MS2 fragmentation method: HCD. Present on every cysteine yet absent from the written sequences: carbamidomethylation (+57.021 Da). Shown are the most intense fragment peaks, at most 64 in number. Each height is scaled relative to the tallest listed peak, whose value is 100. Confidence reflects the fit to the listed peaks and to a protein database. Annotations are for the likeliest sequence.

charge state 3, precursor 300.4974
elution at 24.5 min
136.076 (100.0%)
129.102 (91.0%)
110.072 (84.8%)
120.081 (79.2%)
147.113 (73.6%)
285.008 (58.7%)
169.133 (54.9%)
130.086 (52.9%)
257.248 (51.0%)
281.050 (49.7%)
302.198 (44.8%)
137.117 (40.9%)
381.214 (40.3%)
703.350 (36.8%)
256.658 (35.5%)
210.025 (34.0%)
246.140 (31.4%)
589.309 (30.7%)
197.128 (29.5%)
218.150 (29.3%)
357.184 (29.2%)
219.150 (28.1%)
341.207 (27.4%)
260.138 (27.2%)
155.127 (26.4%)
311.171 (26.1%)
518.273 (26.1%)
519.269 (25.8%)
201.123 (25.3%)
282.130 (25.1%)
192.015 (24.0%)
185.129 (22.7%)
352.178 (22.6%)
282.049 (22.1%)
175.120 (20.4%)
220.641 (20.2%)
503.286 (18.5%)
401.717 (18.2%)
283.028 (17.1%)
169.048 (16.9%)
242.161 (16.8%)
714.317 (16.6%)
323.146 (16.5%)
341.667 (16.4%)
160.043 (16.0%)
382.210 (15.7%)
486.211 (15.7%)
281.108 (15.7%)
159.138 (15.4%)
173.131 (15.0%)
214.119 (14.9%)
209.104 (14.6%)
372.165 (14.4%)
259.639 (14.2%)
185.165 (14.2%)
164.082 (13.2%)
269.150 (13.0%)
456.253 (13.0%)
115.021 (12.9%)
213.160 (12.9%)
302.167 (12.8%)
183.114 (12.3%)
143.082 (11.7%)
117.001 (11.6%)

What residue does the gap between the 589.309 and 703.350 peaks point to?
The distance between the peaks is 114.041, which fits the residue mass of asparagine (N), 114.043.

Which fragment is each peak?
y1 +K 147.113; y2 +A 218.150; y3 +Y 381.214; y4 +H 518.273; y4^2 259.639; y5 +A 589.309; y6 +N 703.350; y6^2 352.178; y7^2 +V 401.717; b2 +PV 197.128; b3 +N 311.171; b4 +A 382.210; b5 +H 519.269; b5^2 260.138; b6^2 +Y 341.667; y1-18 129.102; y1-17 130.086; y2-17 201.123; a2 169.133; internal AH 209.104; internal VN 214.119; internal NAH 323.146; internal AHY 372.165; internal NAHY 486.211; imm H 110.072; imm Y 136.076

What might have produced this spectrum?
PVNAHYAK
Posterior probability: 99%